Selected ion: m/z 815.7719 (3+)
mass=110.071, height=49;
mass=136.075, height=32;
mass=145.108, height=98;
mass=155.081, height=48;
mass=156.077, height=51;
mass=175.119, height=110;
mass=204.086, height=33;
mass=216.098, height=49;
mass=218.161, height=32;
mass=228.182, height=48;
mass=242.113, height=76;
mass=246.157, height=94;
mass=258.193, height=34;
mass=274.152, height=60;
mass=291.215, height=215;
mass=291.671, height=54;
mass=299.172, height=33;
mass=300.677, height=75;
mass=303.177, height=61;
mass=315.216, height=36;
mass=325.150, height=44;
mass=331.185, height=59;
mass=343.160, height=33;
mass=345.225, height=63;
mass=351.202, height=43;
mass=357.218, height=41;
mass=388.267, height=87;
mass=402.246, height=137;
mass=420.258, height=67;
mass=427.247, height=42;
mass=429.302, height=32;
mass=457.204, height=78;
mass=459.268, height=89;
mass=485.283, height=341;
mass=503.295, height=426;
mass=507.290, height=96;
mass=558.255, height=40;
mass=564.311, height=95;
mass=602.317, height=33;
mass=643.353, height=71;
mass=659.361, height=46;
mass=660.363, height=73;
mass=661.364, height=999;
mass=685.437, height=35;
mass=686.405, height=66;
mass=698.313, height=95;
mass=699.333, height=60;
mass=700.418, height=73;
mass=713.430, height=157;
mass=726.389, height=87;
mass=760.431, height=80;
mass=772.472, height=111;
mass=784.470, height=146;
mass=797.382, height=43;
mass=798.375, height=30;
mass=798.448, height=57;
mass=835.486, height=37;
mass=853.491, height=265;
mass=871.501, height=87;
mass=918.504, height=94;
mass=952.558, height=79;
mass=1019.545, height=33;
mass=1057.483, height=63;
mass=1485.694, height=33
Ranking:
- [iTRAQ4plex]-TVGTPIASVPGSTNTGTVPGSEK[iTRAQ4plex] (99%)
Precursor mass error: -2.6 ppm | Backbone bonds with an ion: 15 of 22 | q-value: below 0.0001 | Measured neutral mass: 2444.294 Da | Order not fixed by the main ion series: P5-I6, V9-N14, G16-T17
Fragment assignments:
mass=110.071, height=49 ?;
mass=136.075, height=32 ?;
mass=145.108, height=98 tag ion;
mass=155.081, height=48 internal PG;
mass=156.077, height=51 ?;
mass=175.119, height=110 ?;
mass=204.086, height=33 ?;
mass=216.098, height=49 internal TN;
mass=218.161, height=32 a1;
mass=228.182, height=48 ?;
mass=242.113, height=76 internal PGS;
mass=246.157, height=94 b1;
mass=258.193, height=34 ?;
mass=274.152, height=60 ?;
mass=291.215, height=215 y1;
mass=291.671, height=54 ?;
mass=299.172, height=33 ?;
mass=300.677, height=75 ?;
mass=303.177, height=61 ?;
mass=315.216, height=36 ?;
mass=325.150, height=44 ?;
mass=331.185, height=59 y5^2;
mass=343.160, height=33 internal PGST;
mass=345.225, height=63 b2;
mass=351.202, height=43 ?;
mass=357.218, height=41 ?;
mass=388.267, height=87 ?;
mass=402.246, height=137 b3;
mass=420.258, height=67 y2;
mass=427.247, height=42 ?;
mass=429.302, height=32 ?;
mass=457.204, height=78 internal PGSTN;
mass=459.268, height=89 ?;
mass=485.283, height=341 b4-H2O;
mass=503.295, height=426 b4;
mass=507.290, height=96 y3;
mass=558.255, height=40 internal PGSTNT;
mass=564.311, height=95 y4;
mass=602.317, height=33 ?;
mass=643.353, height=71 y5-H2O;
mass=659.361, height=46 ?;
mass=660.363, height=73 ?;
mass=661.364, height=999 y5;
mass=685.437, height=35 a6;
mass=686.405, height=66 ?;
mass=698.313, height=95 ?;
mass=699.333, height=60 ?;
mass=700.418, height=73 ?;
mass=713.430, height=157 b6;
mass=726.389, height=87 ?;
mass=760.431, height=80 y6;
mass=772.472, height=111 ?;
mass=784.470, height=146 b7;
mass=797.382, height=43 ?;
mass=798.375, height=30 ?;
mass=798.448, height=57 ?;
mass=835.486, height=37 ?;
mass=853.491, height=265 b8-H2O;
mass=871.501, height=87 b8;
mass=918.504, height=94 y8;
mass=952.558, height=79 b9-H2O;
mass=1019.545, height=33 y9;
mass=1057.483, height=63 ?;
mass=1485.694, height=33 ?

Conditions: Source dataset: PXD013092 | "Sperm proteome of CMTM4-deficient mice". Organism of origin: Mus musculus. Experimental condition: material: sperm; itraq mix: Cmtm4 knockout and wild type. For digestion, trypsin was used. Mass spectrometer used: Q Exactive.